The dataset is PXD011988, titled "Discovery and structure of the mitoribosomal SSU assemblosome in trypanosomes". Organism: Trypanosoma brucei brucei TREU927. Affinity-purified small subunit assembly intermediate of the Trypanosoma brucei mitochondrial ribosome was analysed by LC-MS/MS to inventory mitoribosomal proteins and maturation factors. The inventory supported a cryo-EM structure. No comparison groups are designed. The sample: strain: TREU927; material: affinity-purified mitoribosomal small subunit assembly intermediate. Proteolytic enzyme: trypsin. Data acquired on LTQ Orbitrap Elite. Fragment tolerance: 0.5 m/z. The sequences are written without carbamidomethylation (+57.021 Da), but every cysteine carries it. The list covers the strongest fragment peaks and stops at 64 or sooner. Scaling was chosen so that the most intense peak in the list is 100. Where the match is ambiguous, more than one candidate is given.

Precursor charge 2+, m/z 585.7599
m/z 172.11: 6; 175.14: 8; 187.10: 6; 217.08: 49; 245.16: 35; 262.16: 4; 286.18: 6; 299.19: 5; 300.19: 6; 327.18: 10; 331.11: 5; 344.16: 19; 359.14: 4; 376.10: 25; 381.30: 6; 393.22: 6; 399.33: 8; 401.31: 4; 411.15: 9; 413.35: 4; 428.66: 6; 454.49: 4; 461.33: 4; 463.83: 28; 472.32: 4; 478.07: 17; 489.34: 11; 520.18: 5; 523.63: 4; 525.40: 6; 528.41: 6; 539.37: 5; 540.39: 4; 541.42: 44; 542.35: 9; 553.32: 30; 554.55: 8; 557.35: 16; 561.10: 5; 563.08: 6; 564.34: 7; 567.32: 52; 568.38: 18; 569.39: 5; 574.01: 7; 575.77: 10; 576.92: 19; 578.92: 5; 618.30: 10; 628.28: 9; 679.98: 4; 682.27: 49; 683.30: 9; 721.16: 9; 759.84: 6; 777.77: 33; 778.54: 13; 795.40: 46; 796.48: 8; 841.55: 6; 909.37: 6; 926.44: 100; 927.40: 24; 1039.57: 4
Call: MIMLECMSR - 99%
PTMs: only the fixed ones
Formula: C46H83N13O14S4
Theoretical neutral mass: 1169.5065 Da
Mass error: -1.1 ppm
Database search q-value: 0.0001
Organism: Trypanosoma brucei
Neutral mass: 1169.505 Da
Order not shown by the fragments: none
Fragment ions: y_1 at 175.14, a_2 at 217.08, b_2 at 245.16, y_2 at 262.16, b_3 at 376.10, y_3 at 393.22, a_4 at 461.33, y_7^2+ at 463.83, b_4 at 489.34, y_4 at 553.32, p-18^2+ at 576.92, b_5 at 618.30, y_5 at 682.27, y_5 iso1 at 683.30, y_6 at 795.40, y_6 iso1 at 796.48, y_7 at 926.44, y_7 iso1 at 927.40, y_8 at 1039.57